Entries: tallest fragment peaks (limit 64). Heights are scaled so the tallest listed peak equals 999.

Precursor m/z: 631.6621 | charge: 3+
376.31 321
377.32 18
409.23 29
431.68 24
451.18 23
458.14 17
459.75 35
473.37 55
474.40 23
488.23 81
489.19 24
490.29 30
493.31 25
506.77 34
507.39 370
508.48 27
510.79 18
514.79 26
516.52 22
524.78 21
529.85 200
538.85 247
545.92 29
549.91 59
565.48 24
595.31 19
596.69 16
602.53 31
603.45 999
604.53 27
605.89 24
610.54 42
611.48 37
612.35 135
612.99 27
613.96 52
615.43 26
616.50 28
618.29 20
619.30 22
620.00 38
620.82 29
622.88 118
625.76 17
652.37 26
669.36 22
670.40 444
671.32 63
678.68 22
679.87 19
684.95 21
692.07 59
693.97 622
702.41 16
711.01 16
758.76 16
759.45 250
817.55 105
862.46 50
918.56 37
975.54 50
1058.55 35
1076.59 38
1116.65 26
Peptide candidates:
1. (tmt)-DESTAEITFYMK(tmt) [almost certain]
Calculated mass: 1891.9643 Da
Precursor mass error: +0.1 ppm
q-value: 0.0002
From protein: Probable phospholipid-transporting ATPase IIB (ATP9B, O43861)
Annotation:
- y1, 376.31
- y1 M+1, 377.32
- b7(2+), 488.23
- y2, 507.39
- y2 M+1, 508.48
- y6(2+), 516.52
- b8-H2O(2+), 529.85
- b8(2+), 538.85
- b9-H2O(2+), 603.45
- b9(2+), 612.35
- y8(2+), 616.50
- y3, 670.40
- y3 M+1, 671.32
- b10(2+), 693.97
- b11(2+), 759.45
- y4, 817.55
- b6, 862.46
- y5, 918.56
- b7, 975.54
- b8-H2O, 1058.55
- b8, 1076.59

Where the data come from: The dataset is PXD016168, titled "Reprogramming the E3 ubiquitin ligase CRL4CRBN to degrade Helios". Taxonomy: Homo sapiens. Experimental condition: run type: fraction series; strain: Jurkat; material: cells; health: T-cell acute lymphoblastic leukemia cell line; time: 4 hours; tmt channels: vehicle (DMSO) x3, ALV1 1 µM, ALV2 1 µM; fraction: 23. Proteolysis: trypsin. Acquisition: CID on Orbitrap Fusion Lumos. Fragments were measured at unit resolution, so match them within 0.5 m/z.